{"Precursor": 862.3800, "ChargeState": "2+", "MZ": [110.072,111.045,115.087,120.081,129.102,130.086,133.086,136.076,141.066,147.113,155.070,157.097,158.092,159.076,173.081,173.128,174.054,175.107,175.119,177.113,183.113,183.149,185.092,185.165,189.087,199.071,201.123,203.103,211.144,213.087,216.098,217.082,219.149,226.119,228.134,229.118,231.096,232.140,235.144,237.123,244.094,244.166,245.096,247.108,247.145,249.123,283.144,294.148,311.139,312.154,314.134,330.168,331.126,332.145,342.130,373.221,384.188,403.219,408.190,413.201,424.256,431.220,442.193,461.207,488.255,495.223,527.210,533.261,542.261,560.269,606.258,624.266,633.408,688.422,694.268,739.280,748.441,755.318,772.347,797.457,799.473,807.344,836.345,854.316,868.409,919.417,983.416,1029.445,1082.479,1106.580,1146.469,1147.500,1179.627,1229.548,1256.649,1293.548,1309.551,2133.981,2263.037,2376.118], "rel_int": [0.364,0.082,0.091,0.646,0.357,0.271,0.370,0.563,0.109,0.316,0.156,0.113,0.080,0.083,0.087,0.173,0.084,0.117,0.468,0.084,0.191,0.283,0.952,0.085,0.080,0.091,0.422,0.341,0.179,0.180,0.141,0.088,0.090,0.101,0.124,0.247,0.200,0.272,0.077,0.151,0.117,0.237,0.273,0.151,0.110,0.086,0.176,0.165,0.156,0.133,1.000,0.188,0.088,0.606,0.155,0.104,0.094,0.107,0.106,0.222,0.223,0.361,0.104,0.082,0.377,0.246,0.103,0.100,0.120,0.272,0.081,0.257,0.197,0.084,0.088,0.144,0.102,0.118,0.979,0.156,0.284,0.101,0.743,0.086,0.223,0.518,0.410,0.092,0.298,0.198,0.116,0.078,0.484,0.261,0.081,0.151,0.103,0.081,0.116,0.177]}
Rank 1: TTEVFYFPDESNM(ox)K (confidence 99%)
Molecular formula: C77H110N16O27S; Mass error: +0.4 ppm; Matched intensity: 50%; Residues whose order the peaks leave open: P8-D9
Peak annotations: {"y1": 147.113, "y2": 294.148, "y3": 408.190, "y4": 495.223, "y5": 624.266, "y7": 836.345, "y8": 983.416, "y9": 1146.469, "y10": 1293.548, "b2": 203.103, "b3": 332.145, "b4": 431.220, "b10": 1229.548, "y1-H2O": 129.102, "y1-NH3": 130.086, "y5-H2O": 606.258, "y7-CH4SO": 772.347, "y8-CH4SO": 919.417, "b2-H2O": 185.092, "b3-H2O": 314.134, "b4-H2O": 413.201, "b5-H2O": 560.269, "b9-H2O": 1082.479, "a2": 175.107, "a4": 403.219, "internal TEV-H2O": 312.154, "internal TEV": 330.168, "internal ESN": 331.126, "internal PDE": 342.130, "immonium F": 120.081, "immonium Y": 136.076}

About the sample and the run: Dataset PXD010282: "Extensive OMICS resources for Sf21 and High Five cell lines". The study covers Spodoptera frugiperda and Trichoplusia ni. Sample details: strain: Sf21; material: cells; extract: tryptic peptides, high pH reversed-phase prefractionated; method: MaxQuant Andromeda peak list, HCD FTMS. The protein sample was treated with trypsin for digestion. The software merged each recognised isotope cluster into one peak at charge 1.